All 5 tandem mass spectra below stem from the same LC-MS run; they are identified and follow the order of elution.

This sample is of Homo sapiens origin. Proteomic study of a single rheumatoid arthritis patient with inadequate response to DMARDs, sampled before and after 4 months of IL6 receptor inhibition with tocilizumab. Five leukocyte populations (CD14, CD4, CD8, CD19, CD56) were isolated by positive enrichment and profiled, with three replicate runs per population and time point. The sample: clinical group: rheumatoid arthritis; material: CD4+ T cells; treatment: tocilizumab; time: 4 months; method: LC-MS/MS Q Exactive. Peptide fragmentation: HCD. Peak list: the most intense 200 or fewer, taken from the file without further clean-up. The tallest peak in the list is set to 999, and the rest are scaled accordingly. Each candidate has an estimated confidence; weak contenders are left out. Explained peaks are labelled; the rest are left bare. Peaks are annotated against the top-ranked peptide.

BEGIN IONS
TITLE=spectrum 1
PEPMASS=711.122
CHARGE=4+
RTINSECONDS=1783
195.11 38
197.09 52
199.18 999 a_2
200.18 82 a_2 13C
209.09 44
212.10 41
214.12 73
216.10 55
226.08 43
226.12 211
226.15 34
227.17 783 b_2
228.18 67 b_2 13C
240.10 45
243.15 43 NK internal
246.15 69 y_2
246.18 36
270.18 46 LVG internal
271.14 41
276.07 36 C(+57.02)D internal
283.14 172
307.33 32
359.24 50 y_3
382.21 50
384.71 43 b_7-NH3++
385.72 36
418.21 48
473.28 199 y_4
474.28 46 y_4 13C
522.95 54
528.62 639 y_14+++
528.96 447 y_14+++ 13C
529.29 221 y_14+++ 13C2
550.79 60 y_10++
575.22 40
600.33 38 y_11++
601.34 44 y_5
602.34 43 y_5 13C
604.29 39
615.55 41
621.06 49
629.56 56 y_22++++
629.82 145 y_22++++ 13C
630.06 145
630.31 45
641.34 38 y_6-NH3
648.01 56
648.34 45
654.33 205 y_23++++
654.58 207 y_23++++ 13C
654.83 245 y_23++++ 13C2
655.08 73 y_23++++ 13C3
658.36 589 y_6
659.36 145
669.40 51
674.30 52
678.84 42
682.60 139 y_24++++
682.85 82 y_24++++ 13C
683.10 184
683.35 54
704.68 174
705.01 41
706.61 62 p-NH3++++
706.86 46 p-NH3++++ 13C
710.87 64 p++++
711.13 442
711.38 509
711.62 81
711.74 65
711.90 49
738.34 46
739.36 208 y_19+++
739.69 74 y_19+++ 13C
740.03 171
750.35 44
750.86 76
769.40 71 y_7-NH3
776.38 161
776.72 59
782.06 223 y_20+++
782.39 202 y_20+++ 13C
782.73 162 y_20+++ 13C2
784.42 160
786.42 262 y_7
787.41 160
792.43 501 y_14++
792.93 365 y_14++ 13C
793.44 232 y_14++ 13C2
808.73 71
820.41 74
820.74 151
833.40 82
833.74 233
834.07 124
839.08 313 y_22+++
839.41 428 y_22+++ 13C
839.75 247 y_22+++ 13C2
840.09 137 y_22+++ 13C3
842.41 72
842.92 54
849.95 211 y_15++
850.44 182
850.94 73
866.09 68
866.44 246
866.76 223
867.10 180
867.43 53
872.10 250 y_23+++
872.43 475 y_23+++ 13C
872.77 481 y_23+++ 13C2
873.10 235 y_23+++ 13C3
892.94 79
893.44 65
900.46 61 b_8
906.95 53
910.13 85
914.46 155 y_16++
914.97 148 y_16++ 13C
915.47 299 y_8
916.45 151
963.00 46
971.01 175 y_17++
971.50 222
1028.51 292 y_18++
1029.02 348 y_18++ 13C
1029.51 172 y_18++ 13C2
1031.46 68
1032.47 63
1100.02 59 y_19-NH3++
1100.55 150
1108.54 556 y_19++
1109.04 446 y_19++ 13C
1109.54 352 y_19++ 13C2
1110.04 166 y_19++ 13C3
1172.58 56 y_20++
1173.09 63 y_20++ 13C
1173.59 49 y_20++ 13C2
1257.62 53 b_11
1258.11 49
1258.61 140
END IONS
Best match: ILVGNKC(+57.02)DLEDERVVGKEQGQNLAR with an M+1 precursor, 90%
Modified residues: carbamidomethylation on C7; Residues the ladder does not order: G4-N5, E12-V14, G16-K17, A24-R25

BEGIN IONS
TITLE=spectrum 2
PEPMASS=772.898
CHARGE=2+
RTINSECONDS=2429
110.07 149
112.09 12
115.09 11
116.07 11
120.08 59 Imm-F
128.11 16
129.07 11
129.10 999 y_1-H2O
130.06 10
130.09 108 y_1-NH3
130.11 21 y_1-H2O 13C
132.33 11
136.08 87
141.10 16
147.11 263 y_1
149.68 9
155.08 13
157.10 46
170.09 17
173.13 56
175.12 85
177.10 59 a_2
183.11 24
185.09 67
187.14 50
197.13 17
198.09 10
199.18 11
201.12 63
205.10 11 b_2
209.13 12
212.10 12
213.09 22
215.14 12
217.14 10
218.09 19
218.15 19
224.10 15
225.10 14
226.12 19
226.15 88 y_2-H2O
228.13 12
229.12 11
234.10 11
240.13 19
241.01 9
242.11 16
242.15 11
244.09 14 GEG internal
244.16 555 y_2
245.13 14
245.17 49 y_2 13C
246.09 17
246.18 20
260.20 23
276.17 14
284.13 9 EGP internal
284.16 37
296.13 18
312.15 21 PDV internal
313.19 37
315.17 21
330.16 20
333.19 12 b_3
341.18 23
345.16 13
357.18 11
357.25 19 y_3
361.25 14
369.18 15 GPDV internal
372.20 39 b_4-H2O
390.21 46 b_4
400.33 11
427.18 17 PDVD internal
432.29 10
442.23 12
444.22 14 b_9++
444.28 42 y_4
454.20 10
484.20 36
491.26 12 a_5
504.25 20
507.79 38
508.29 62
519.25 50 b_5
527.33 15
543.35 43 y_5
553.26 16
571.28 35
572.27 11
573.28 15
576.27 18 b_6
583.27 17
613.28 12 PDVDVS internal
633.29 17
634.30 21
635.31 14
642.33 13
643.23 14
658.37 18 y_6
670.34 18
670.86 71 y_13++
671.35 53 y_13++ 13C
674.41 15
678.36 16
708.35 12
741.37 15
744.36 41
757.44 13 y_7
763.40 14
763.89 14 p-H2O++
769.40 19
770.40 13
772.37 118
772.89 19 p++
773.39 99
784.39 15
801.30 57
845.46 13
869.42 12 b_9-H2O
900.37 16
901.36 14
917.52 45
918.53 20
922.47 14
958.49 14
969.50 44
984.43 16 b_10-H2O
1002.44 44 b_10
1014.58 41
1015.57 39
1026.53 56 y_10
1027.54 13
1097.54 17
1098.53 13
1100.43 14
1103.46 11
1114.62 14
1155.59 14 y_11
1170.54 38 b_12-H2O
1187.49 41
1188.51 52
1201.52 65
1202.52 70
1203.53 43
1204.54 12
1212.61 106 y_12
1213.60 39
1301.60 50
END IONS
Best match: GFKGEGPDVDVSLPK, 99%
Modified residues: none; Residues the ladder does not order: G1-F2, P7-D8

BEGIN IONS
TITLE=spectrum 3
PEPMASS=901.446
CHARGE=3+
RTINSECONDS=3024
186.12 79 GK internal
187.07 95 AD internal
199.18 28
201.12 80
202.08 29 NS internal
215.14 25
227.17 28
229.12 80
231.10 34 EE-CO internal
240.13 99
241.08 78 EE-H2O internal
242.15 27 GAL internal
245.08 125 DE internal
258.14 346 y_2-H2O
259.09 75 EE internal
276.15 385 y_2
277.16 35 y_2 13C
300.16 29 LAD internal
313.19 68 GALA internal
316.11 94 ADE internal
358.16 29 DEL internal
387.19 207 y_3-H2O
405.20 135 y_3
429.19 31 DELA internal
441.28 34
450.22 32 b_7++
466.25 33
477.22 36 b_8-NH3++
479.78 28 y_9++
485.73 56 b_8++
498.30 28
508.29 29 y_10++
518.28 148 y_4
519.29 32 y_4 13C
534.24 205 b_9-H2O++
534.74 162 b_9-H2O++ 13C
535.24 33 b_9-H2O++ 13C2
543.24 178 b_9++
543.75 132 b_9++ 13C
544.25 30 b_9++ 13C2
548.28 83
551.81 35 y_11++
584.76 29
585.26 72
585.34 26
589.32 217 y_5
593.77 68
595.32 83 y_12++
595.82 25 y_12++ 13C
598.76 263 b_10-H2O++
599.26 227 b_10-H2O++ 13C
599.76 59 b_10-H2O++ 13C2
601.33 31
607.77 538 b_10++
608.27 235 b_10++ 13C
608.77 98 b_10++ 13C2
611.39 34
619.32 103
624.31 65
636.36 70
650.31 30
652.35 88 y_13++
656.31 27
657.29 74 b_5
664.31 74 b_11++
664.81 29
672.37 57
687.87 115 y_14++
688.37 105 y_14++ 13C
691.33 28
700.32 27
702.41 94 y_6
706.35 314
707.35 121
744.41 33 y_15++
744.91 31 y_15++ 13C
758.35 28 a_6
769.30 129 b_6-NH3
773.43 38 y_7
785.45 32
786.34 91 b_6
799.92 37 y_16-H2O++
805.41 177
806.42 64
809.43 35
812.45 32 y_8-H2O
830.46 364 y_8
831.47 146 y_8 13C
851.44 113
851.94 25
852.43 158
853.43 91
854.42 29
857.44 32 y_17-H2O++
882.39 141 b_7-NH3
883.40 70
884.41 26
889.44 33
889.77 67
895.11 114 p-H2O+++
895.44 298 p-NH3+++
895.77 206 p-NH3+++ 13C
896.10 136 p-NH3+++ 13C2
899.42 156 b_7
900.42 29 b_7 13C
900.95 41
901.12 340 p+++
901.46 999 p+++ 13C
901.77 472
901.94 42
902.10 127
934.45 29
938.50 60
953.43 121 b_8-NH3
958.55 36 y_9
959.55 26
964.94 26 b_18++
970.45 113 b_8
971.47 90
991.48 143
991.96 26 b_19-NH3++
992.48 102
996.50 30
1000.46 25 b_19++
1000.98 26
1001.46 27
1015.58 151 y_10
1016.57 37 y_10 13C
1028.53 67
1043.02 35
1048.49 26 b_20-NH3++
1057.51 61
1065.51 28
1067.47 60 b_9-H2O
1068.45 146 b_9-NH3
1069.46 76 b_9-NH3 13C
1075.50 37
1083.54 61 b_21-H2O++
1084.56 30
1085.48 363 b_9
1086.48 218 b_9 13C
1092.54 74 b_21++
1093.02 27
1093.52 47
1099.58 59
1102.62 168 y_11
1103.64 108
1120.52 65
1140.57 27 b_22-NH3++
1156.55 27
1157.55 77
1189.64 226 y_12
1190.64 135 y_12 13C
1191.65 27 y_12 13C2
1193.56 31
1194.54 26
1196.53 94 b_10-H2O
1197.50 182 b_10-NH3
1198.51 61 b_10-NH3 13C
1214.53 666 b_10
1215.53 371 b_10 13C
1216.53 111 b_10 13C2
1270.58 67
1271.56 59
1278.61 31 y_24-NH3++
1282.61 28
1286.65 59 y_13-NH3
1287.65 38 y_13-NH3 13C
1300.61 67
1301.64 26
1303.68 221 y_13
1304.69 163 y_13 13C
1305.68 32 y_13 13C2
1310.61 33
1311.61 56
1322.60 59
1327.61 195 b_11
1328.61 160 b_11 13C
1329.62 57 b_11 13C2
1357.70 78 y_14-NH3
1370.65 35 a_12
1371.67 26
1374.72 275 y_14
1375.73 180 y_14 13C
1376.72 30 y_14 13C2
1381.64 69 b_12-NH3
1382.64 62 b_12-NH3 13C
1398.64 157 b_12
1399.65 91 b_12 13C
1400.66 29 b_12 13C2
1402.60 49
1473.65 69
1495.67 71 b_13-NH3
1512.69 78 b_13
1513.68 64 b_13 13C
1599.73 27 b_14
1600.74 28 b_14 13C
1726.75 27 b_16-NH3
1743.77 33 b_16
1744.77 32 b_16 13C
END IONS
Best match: QQERDELADEIANSSGKGALALEEK with an M+1 precursor, 90%
Modified residues: none; Residues the ladder does not order: Q1-D5, E24-K25

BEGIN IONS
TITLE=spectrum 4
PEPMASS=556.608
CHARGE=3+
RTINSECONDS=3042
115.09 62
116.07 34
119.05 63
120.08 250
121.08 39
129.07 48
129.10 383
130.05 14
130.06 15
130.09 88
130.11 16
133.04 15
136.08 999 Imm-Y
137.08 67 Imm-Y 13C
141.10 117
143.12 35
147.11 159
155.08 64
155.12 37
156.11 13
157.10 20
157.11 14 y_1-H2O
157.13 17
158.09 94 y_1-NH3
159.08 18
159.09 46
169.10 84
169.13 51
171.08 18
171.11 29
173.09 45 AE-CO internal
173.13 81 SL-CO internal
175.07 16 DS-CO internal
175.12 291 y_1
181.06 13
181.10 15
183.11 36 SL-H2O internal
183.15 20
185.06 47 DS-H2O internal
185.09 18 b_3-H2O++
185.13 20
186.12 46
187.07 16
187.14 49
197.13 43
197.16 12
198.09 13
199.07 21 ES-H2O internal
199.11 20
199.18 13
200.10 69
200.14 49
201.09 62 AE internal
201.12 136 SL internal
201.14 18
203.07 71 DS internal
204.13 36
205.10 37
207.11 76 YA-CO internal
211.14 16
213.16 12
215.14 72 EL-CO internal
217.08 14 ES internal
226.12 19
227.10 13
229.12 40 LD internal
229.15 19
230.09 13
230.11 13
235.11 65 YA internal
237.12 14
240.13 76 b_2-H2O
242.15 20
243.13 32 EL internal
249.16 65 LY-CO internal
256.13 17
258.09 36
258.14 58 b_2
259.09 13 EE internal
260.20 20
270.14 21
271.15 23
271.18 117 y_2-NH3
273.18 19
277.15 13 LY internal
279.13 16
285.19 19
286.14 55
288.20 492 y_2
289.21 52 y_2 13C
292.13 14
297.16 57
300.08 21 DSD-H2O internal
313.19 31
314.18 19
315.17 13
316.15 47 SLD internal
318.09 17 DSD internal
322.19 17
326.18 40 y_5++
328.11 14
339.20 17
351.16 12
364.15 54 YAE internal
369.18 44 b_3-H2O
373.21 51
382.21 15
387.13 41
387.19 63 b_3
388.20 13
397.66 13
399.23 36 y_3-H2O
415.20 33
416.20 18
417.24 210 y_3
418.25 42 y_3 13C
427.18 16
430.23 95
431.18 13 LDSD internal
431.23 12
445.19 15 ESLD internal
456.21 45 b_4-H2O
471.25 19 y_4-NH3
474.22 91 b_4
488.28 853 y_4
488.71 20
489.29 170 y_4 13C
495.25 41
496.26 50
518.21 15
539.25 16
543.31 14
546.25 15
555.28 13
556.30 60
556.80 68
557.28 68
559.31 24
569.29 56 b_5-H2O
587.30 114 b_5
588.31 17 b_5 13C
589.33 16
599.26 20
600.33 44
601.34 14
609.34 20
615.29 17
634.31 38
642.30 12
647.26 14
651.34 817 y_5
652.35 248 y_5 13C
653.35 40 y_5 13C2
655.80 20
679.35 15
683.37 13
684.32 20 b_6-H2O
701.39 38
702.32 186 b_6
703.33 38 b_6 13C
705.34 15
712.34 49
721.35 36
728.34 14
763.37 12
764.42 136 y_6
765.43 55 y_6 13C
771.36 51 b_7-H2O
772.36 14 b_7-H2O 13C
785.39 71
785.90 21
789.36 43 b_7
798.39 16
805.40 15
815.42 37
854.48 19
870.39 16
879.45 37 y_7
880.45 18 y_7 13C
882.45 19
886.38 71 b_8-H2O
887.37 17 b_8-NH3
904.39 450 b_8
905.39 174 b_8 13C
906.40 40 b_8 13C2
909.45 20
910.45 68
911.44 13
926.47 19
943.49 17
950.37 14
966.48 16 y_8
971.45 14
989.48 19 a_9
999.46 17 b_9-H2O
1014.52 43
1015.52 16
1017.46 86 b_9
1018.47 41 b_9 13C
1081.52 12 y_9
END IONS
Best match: KEESLDSDLYAELR, 99%
Modified residues: none; Residues the ladder does not order: K1-E2

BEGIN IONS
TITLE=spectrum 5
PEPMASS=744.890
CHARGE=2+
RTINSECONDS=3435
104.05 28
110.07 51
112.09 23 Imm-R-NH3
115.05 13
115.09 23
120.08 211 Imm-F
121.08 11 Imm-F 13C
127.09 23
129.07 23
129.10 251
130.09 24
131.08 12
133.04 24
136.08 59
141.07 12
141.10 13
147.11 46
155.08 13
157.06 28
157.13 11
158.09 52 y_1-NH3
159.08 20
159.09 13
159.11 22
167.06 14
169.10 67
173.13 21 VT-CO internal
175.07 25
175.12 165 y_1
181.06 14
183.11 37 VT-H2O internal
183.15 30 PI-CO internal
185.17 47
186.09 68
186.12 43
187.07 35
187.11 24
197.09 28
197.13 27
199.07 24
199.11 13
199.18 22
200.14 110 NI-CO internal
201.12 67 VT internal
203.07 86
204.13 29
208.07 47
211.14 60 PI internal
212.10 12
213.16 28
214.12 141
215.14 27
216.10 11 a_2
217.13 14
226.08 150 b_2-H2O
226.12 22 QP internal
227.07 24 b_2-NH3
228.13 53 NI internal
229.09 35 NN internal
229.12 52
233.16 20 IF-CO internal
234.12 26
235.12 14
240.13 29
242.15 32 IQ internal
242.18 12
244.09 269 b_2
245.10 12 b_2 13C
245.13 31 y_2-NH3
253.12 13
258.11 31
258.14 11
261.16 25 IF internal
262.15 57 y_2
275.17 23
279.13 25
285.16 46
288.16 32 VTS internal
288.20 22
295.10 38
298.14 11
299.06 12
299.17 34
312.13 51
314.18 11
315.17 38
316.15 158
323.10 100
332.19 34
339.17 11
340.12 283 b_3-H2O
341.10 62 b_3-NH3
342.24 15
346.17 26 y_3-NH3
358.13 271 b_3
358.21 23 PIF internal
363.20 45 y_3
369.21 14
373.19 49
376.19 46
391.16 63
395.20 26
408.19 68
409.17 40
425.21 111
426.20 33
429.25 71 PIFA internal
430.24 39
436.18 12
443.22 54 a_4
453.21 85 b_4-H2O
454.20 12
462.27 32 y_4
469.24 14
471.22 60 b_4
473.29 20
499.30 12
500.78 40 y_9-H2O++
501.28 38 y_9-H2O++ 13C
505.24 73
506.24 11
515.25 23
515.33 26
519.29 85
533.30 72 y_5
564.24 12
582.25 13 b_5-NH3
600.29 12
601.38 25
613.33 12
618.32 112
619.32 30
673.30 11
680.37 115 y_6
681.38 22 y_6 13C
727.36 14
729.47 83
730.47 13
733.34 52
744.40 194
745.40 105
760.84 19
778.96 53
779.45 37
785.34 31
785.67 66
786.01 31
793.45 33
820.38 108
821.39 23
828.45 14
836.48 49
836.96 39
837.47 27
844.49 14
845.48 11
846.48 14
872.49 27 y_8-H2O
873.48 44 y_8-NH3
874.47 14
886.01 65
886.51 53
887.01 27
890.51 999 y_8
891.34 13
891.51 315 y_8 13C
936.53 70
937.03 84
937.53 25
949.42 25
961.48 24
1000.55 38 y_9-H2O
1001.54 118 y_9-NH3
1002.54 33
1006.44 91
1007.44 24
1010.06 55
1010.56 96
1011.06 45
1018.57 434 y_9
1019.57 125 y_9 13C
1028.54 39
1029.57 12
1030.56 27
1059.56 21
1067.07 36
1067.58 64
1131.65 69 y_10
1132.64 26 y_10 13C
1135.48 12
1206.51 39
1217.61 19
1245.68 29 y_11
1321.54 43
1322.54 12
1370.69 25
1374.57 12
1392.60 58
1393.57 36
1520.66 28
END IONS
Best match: ENNIQPIFAVTSR, 99%
Modified residues: none; Residues the ladder does not order: E1-N2, P6-I7